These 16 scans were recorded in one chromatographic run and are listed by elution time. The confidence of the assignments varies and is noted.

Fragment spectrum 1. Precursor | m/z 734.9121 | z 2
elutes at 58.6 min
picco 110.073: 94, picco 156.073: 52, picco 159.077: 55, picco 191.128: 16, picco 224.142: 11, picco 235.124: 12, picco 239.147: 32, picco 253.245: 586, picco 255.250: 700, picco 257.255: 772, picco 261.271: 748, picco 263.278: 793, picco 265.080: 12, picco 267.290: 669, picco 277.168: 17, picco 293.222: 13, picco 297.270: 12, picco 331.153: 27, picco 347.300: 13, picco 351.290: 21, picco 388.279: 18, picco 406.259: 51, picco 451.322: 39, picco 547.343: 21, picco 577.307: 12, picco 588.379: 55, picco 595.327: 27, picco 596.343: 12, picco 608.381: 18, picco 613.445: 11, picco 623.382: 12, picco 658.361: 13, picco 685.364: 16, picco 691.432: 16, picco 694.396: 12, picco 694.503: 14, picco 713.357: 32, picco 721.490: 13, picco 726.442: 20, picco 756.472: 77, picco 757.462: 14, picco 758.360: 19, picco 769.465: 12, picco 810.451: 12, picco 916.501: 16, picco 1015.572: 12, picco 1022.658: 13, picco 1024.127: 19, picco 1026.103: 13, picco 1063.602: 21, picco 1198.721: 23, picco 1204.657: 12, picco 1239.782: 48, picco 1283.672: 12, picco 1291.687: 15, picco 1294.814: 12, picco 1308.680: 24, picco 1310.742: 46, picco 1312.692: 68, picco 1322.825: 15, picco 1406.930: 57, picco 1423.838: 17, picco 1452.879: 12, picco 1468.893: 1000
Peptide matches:
1. (+304.21)-TFC(+57.02)PAHK(+304.21)	90%
Modified residues: a TMTpro tag on the N-terminus, carbamidomethylation on C3 and a TMTpro tag on K7 | Monoisotopic mass: 1467.8154 Da | Share of listed intensity explained: 6%
Ion assignments: {"immonium H": 110.073, "b1": 406.259, "y1": 451.322, "y2": 588.379, "a3": 685.364, "b3": 713.357, "y4": 756.472, "y5": 916.501}

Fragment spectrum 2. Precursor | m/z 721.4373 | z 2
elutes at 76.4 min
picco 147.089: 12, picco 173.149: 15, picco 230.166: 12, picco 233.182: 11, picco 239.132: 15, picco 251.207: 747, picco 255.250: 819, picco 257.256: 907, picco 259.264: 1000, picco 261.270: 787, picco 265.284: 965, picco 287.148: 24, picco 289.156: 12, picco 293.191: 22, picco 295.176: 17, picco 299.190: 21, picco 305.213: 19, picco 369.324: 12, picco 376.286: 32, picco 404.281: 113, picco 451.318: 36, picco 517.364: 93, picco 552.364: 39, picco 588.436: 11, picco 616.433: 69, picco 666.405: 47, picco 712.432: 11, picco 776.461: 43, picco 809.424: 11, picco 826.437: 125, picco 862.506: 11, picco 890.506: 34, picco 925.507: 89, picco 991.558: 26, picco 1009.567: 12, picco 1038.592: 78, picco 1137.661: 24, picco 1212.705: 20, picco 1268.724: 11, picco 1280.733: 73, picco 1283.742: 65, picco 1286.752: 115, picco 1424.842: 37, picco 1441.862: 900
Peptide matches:
1. (+304.21)-VIVC(+57.02)NTK(+304.21)	90%
Modified residues: a TMTpro tag on the N-terminus, carbamidomethylation on C4 and a TMTpro tag on K7 | Monoisotopic mass: 1440.8620 Da | Share of listed intensity explained: 24%
Ion assignments: {"cleaved tag": 305.213, "a1": 376.286, "b1": 404.281, "y1": 451.318, "b2": 517.364, "y2": 552.364, "a3": 588.436, "b3": 616.433, "y3": 666.405, "precursor-H2O++": 712.432, "b4": 776.461, "y4": 826.437, "a5": 862.506, "b5": 890.506, "y5": 925.507, "b6": 991.558, "y6": 1038.592, "precursor": 1441.862}

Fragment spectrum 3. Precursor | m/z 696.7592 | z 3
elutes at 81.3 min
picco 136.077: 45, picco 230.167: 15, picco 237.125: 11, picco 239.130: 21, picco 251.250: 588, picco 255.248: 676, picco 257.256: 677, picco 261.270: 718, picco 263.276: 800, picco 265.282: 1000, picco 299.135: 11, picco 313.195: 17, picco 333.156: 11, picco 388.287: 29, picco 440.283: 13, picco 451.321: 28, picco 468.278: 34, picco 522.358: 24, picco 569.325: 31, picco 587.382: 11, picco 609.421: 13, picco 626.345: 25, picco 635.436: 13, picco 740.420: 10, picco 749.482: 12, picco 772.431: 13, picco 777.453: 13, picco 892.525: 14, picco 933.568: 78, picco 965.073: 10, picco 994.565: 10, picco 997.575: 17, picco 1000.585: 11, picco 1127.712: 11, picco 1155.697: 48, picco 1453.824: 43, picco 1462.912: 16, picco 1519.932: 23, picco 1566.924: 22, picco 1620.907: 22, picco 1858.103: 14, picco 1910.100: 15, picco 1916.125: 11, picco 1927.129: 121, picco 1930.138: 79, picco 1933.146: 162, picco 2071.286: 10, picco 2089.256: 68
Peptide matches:
1. (+304.21)-YTGPK(+304.21)PSNLAK(+304.21)	90%
Modified residues: a TMTpro tag on the N-terminus, a TMTpro tag on K5 and a TMTpro tag on K11 | Monoisotopic mass: 2087.2561 Da | Share of listed intensity explained: 8% | Organism: Cricetulus griseus
Ion assignments: {"immonium Y": 136.077, "a1": 440.283, "y1": 451.321, "b1": 468.278, "y2": 522.358, "b2": 569.325, "b3": 626.345, "y3": 635.436, "y4": 749.482, "y6": 933.568, "b5": 1155.697, "b8": 1453.824, "y8": 1462.912, "y9": 1519.932, "b9": 1566.924, "b10-NH3": 1620.907}

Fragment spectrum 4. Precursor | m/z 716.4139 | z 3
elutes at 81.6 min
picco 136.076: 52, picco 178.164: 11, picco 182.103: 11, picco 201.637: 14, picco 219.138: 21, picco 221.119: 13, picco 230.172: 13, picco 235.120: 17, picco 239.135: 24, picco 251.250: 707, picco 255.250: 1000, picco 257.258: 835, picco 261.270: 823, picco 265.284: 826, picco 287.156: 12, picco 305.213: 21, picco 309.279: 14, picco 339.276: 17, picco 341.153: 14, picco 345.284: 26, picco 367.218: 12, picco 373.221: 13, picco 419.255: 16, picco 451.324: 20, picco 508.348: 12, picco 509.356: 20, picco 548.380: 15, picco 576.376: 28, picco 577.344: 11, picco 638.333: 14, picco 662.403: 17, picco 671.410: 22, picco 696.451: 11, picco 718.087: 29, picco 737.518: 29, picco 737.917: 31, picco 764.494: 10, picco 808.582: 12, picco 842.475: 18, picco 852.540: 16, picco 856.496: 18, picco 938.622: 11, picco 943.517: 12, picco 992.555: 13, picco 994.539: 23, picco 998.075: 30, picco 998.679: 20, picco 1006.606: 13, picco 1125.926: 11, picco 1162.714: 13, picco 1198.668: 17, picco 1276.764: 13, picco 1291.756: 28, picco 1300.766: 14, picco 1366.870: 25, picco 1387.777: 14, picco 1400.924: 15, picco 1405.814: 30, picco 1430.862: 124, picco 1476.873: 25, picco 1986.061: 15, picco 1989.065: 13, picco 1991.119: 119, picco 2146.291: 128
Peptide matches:
1. (+304.21)-K(+304.21)VYYENAYGK(+304.21)	90%
Modified residues: a TMTpro tag on the N-terminus, a TMTpro tag on K1 and a TMTpro tag on K10 | Monoisotopic mass: 2146.2244 Da | Share of listed intensity explained: 5%
Ion assignments: {"immonium Y": 136.076, "y1": 451.324, "y2": 508.348, "y3": 671.410, "b1": 737.518, "a2": 808.582, "y5": 856.496, "b4": 1162.714, "b5": 1291.756, "b6-H2O": 1387.777, "b6": 1405.814, "b7": 1476.873}

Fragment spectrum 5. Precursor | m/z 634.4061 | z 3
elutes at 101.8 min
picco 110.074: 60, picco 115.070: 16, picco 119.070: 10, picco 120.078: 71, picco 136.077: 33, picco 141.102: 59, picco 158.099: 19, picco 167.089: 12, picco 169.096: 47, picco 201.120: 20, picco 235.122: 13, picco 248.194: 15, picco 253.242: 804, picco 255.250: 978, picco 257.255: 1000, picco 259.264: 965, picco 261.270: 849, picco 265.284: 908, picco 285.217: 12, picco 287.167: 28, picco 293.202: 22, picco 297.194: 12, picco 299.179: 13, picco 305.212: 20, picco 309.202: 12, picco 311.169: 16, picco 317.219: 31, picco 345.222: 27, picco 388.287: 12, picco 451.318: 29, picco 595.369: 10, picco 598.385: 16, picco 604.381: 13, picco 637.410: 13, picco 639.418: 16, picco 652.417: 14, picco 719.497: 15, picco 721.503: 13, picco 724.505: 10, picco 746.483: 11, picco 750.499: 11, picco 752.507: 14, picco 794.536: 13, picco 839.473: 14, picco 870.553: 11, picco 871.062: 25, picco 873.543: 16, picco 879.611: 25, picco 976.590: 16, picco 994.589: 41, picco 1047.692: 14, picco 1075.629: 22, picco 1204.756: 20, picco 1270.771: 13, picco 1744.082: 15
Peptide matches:
1. (+304.21)-GK(+304.21)LPAEVFK(+304.21)	90%
Modified residues: a TMTpro tag on the N-terminus, a TMTpro tag on K2 and a TMTpro tag on K9 | Monoisotopic mass: 1900.1968 Da | Share of listed intensity explained: 4%
Ion assignments: {"immonium F": 120.078, "cleaved tag": 305.212, "y1": 451.318, "y2": 598.385, "b7++": 652.417, "b2": 794.536, "a3": 879.611, "y6-H2O": 976.590, "y6": 994.589, "b6": 1204.756}

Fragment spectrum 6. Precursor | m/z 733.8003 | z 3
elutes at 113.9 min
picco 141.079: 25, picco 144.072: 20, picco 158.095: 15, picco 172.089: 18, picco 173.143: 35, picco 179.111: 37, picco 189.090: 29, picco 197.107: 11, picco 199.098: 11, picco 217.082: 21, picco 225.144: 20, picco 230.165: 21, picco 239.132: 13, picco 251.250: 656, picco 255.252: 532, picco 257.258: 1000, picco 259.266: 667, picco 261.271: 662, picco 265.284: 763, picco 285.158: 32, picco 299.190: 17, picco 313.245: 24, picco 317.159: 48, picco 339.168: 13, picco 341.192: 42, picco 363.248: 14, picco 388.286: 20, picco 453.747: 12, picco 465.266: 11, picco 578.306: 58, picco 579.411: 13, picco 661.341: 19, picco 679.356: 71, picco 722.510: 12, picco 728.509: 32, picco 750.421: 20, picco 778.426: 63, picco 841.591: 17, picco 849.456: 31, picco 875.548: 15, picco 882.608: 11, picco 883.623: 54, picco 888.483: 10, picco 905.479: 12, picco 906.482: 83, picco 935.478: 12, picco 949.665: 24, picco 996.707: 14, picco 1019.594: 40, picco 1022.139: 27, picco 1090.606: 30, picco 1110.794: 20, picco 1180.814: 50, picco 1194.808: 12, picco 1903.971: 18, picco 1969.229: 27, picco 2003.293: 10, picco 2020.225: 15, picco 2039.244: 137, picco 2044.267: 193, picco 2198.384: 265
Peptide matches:
1. (+304.21)-GTDTVAGIALIK(+304.21)K(+304.21)	90%
Modified residues: a TMTpro tag on the N-terminus, a TMTpro tag on K12 and a TMTpro tag on K13 | Monoisotopic mass: 2198.3820 Da | Share of listed intensity explained: 8%
Ion assignments: {"b3": 578.306, "b4-H2O": 661.341, "b4": 679.356, "b5": 778.426, "b6": 849.456, "y2": 883.623, "b7-H2O": 888.483, "b7": 906.482, "y3": 996.707, "b9": 1090.606, "y5": 1180.814}

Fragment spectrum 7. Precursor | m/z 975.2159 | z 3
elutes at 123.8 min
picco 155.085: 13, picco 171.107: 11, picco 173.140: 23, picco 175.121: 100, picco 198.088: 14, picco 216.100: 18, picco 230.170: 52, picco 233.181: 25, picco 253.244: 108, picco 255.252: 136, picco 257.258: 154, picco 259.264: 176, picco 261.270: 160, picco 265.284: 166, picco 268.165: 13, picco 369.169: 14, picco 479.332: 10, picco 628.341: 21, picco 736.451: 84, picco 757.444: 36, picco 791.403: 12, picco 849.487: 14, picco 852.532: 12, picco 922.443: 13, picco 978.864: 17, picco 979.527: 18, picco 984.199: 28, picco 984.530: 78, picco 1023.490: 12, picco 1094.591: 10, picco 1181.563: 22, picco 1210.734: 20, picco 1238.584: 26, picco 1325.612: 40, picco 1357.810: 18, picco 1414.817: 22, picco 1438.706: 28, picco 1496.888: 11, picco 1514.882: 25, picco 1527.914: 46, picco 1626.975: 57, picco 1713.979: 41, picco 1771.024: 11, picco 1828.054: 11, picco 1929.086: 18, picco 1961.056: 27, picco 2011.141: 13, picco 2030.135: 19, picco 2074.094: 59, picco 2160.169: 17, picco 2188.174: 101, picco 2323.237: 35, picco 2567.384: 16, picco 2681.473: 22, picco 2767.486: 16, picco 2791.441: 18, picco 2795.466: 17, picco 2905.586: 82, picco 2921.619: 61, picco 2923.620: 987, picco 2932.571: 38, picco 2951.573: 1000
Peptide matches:
1. (+304.21)-K(+304.21)YPNVFGIGDC(+57.02)TNLPTSK(+304.21)	90%
Modified residues: a TMTpro tag on the N-terminus, a TMTpro tag on K1, carbamidomethylation on C11 and a TMTpro tag on K18 | Monoisotopic mass: 2922.6095 Da | Share of listed intensity explained: 30%
Ion assignments: {"y4": 736.451, "b14++": 1094.591, "b5": 1210.734, "b6": 1357.810, "b7": 1414.817, "b8": 1527.914, "b12": 1961.056, "a14": 2160.169, "b14": 2188.174, "precursor": 2923.620}

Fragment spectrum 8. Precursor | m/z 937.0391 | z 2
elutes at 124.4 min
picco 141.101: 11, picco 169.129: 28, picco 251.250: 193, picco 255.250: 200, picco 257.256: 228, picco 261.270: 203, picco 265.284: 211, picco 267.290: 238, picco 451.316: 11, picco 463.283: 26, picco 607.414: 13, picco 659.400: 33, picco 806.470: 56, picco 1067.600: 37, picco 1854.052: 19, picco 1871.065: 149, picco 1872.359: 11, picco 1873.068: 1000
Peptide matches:
1. (+304.21)-SAPVFPESFGVK(+304.21)	90%
Modified residues: a TMTpro tag on the N-terminus and a TMTpro tag on K12 | Monoisotopic mass: 1872.0642 Da | Share of listed intensity explained: 44%
Ion assignments: {"y1": 451.316, "b2": 463.283, "y3": 607.414, "b4": 659.400, "b5": 806.470, "y7": 1067.600, "precursor": 1873.068}

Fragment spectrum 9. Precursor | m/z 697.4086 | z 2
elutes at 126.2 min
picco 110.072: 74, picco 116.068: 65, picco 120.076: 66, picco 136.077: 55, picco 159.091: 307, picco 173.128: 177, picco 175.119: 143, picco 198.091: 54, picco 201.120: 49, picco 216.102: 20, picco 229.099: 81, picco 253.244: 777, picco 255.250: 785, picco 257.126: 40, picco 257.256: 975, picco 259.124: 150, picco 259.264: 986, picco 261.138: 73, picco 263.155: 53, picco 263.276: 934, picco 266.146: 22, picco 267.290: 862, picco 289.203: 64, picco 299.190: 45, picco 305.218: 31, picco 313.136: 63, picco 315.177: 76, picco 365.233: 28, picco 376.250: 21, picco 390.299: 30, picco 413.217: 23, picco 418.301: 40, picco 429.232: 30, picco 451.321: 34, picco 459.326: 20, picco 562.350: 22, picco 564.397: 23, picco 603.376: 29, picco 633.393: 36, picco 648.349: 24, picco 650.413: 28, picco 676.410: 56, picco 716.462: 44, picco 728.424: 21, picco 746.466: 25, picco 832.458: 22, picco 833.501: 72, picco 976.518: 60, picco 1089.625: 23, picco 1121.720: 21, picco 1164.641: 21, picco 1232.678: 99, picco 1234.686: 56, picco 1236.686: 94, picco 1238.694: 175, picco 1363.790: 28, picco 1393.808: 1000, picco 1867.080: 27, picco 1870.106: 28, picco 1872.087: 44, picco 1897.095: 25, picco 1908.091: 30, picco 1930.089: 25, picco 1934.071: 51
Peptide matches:
1. (+304.21)-LGSALSWSIR	90%
Modified residues: a TMTpro tag on the N-terminus | Monoisotopic mass: 1392.8050 Da | Share of listed intensity explained: 19%
Ion assignments: {"immonium W": 159.091, "y1": 175.119, "a1": 390.299, "b1": 418.301, "b3": 562.350, "b4": 633.393, "y5": 648.349, "b5": 746.466, "y7": 832.458, "b6": 833.501, "y9": 976.518, "precursor": 1393.808}

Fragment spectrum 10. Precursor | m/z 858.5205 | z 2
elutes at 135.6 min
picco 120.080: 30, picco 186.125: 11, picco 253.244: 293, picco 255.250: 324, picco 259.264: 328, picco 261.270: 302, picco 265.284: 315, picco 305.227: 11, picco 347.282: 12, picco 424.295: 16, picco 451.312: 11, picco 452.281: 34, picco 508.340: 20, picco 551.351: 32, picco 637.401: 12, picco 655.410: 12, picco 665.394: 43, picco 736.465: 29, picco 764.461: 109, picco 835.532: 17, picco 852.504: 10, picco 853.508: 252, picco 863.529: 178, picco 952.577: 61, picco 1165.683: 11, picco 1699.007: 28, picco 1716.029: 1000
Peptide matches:
1. (+304.21)-FVNVVPTFGK(+304.21)	99%
Modified residues: a TMTpro tag on the N-terminus and a TMTpro tag on K10 | Monoisotopic mass: 1715.0267 Da | Share of listed intensity explained: 53%
Ion assignments: {"immonium F": 120.080, "b1": 452.281, "y2": 508.340, "b2": 551.351, "a3": 637.401, "y3": 655.410, "b3": 665.394, "a4": 736.465, "b4": 764.461, "a5": 835.532, "y5": 853.508, "b5": 863.529, "y6": 952.577, "y8": 1165.683, "precursor": 1716.029}

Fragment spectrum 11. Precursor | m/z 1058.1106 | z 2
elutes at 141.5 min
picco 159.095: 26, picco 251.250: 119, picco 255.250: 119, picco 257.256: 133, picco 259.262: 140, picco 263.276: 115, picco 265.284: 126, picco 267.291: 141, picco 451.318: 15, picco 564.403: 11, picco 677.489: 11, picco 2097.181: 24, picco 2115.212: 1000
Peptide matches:
1. (+304.21)-LMTSSTNNWVLIK(+304.21)	90%
Modified residues: a TMTpro tag on the N-terminus and a TMTpro tag on K13 | Monoisotopic mass: 2114.2055 Da | Share of listed intensity explained: 52%
Ion assignments: {"y1": 451.318, "y2": 564.403, "y3": 677.489, "precursor": 2115.212}

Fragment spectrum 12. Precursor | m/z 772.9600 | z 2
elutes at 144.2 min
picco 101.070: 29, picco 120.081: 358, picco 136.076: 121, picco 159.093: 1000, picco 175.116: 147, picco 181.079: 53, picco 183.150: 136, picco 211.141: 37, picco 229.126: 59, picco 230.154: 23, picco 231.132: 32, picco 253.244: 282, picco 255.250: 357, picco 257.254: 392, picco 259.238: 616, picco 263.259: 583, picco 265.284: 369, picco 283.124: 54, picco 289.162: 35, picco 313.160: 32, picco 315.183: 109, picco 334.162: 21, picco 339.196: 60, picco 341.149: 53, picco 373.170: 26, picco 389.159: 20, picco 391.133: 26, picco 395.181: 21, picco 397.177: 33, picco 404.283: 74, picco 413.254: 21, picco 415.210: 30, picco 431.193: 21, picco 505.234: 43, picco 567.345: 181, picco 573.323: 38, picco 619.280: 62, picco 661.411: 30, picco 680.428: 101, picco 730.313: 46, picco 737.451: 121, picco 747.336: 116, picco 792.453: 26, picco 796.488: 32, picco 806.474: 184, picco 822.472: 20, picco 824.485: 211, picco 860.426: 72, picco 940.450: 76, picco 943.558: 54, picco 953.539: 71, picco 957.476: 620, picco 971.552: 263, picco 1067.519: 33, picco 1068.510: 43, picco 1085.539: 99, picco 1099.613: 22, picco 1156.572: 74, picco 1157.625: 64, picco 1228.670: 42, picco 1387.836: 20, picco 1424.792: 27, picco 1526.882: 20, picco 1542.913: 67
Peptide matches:
1. (+304.21)-QDLC(+57.02)LLPLIR	55%
Ion assignments: {"immonium Q": 101.070, "y1": 175.116}
Probable co-eluting peptide: (+304.21)-VYIGSFWAQPLQNTDNR, charge 3, m/z 771.74; its peaks: y2 289.162, y4 505.234, b2 567.345, y5 619.280, b3 680.428, b4 737.451, y6 747.336, b5 824.485, y7 860.426, y8 957.476, b6 971.552, y9 1085.539, y10 1156.572, b7 1157.625, b8 1228.670

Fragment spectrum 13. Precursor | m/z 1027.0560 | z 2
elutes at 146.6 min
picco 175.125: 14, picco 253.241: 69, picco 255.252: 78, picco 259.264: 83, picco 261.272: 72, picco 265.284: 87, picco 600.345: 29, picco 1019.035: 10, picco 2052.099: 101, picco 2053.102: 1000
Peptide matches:
1. (+304.21)-LVGGMVSYLNDLPSQR	60%
Ion assignments: {"y5": 600.345, "precursor": 2053.102}

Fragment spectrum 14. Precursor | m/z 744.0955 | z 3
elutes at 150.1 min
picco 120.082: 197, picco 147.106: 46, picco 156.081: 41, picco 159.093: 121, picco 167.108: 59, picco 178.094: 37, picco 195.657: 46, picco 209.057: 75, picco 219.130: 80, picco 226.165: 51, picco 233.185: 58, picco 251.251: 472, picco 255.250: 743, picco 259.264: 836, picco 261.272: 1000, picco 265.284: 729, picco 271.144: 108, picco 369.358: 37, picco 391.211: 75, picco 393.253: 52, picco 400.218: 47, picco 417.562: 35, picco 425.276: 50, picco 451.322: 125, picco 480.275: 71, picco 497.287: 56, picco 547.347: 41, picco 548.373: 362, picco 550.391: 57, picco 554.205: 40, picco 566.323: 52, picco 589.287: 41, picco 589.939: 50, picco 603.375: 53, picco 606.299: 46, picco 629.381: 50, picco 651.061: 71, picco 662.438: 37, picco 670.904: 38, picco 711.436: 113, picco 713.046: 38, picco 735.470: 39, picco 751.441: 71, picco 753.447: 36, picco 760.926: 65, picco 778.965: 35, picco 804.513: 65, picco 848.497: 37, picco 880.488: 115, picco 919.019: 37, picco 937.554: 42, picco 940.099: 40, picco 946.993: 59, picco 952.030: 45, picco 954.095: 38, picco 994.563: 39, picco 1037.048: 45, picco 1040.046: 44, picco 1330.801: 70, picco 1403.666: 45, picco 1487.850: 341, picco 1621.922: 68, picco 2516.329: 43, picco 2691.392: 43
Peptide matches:
1. (+304.21)-NFVSQIVAENLYPK(+304.21)	90%
Modified residues: a TMTpro tag on the N-terminus and a TMTpro tag on K14 | Monoisotopic mass: 2229.2654 Da | Share of listed intensity explained: 13% | Organism: Cricetulus griseus
Ion assignments: {"immonium F": 120.082, "y1++": 226.165, "y1": 451.322, "y2": 548.373, "b2": 566.323, "y3": 711.436, "b5": 880.488}

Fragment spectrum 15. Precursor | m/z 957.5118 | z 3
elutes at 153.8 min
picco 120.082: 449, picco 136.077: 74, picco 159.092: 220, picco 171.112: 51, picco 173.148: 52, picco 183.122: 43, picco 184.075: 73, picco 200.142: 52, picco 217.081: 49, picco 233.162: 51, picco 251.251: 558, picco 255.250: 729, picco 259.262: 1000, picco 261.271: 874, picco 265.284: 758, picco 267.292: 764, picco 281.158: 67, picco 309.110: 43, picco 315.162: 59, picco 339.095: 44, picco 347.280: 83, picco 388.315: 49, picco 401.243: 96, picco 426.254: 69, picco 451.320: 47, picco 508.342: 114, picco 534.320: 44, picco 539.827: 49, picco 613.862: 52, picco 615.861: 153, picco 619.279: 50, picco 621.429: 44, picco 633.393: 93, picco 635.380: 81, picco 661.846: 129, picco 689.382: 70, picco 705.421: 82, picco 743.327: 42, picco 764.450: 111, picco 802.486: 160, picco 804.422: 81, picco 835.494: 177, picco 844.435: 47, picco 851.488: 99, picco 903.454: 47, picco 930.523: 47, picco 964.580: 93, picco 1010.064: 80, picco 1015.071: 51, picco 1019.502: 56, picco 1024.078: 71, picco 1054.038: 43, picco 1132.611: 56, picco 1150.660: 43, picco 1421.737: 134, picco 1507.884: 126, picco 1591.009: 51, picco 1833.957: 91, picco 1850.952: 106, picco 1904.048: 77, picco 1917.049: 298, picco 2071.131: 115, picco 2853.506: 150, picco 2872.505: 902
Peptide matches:
1. (+304.21)-GATVAFLNDEVWNLSNAQQGK(+304.21)	90%
Modified residues: a TMTpro tag on the N-terminus and a TMTpro tag on K21 | Monoisotopic mass: 2869.5220 Da | Share of listed intensity explained: 15%
Ion assignments: {"immonium F": 120.082, "immonium W": 159.092, "y1": 451.320, "y2": 508.342, "b3": 534.320, "b4": 633.393, "y4": 764.450, "y5": 835.494, "b6": 851.488, "b7": 964.580, "y8-NH3": 1132.611, "b11": 1421.737}

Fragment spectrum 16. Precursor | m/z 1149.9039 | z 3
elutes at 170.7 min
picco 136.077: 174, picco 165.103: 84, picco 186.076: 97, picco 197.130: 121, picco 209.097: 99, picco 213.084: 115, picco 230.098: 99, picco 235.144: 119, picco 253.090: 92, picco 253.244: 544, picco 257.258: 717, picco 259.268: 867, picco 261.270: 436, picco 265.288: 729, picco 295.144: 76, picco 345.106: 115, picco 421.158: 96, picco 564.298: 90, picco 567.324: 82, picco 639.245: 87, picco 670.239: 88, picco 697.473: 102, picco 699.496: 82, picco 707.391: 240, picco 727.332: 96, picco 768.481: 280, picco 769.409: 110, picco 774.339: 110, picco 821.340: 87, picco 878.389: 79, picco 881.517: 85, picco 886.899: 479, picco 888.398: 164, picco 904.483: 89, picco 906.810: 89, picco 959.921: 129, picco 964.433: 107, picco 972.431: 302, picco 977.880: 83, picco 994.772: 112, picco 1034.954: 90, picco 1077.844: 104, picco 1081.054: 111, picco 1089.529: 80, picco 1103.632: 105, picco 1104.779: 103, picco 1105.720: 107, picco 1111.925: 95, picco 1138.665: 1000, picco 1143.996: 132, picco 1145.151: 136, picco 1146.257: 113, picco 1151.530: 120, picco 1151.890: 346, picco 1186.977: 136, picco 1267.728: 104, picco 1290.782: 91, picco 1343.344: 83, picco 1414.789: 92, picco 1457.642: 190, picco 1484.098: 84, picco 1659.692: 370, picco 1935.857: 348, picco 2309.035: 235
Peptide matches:
1. (+304.21)-FDC(+57.02)SSAPDIC(+57.02)SDLYVFQPC(+57.02)LAVFK(+304.21)	90%
Modified residues: a TMTpro tag on the N-terminus, carbamidomethylation on C3, carbamidomethylation on C10, carbamidomethylation on C19 and a TMTpro tag on K24 | Monoisotopic mass: 3446.6846 Da | Share of listed intensity explained: 25%
Ion assignments: {"immonium Y": 136.077, "y9++": 707.391, "b3": 727.332, "y4": 768.481, "b6": 972.431, "y7": 1138.665, "b10": 1457.642, "b12": 1659.692, "b14": 1935.857}

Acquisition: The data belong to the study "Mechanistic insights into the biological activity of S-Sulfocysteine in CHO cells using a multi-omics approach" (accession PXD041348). The sample analysed here came from Cricetulus griseus. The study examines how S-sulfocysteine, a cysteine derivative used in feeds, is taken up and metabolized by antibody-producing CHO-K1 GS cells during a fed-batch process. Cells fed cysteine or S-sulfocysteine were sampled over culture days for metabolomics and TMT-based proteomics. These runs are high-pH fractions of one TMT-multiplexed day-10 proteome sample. Conditions of this sample: run type: fraction series; strain: CHO-K1 GS; material: cells; extract: tryptic peptides, high pH reversed-phase fraction; fraction: fraction 4. Proteins were cut into peptides with trypsin. Run on timsTOF Pro.